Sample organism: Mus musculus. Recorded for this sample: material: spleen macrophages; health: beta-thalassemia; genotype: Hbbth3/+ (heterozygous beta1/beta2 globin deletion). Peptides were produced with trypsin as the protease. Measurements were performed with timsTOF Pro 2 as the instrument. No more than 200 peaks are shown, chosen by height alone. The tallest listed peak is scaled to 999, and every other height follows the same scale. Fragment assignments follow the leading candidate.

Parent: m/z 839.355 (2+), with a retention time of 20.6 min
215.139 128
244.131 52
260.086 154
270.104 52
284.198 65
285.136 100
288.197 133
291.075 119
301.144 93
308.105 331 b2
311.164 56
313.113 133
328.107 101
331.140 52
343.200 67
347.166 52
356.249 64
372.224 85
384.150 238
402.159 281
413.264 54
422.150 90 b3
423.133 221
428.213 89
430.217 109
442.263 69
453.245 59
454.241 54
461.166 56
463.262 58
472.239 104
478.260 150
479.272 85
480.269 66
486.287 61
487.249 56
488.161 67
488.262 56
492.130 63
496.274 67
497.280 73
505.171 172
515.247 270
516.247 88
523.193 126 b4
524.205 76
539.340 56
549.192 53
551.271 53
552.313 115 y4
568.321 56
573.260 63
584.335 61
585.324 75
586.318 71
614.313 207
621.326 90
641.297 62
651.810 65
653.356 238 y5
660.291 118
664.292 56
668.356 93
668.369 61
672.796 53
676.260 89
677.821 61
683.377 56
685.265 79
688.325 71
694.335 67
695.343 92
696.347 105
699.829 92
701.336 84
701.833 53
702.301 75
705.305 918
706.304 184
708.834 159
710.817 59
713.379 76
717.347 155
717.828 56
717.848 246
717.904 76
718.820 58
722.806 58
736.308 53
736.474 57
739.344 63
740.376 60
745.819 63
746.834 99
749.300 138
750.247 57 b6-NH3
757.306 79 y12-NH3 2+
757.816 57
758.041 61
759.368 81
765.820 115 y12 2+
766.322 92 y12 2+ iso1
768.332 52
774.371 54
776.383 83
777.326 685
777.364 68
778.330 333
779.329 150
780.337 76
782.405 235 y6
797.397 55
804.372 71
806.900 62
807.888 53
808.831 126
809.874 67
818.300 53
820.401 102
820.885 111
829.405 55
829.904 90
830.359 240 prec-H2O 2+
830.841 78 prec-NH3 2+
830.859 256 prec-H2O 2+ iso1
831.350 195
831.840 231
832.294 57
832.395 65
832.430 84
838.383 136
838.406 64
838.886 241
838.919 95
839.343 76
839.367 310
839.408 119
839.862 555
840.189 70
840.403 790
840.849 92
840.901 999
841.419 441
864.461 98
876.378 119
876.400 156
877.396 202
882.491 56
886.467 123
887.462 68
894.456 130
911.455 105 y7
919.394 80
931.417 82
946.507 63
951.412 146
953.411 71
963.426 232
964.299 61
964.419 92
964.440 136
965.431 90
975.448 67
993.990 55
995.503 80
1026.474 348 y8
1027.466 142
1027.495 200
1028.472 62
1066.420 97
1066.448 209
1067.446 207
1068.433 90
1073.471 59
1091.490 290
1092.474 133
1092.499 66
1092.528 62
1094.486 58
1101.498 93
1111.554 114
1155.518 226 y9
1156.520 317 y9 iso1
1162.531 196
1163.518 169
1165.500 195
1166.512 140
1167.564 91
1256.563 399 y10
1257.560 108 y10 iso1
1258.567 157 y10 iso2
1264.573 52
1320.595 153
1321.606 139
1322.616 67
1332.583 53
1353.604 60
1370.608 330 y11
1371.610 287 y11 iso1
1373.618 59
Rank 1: FC[+57.0215]NTEDEETTYLR (prob. 0.99)
Modifications: carbamidomethylation on C2 | Bond coverage: 9 of 12 | Source protein: STING ER exit protein (Steep1, Q8VDP2) | Observed mass: 1676.695 Da | Order not fixed by the main ion series: T10-R13
Probably co-isolated: EILGTAQSVGC[+57.0215]NVDGR [z=2] - 347.166 -> y3; 585.324 -> b6; 713.379 -> b7; 777.326 -> y7; 876.400 -> y8; 963.426 -> y9; 1091.490 -> y10; 1162.531 -> y11; 1320.595 -> y13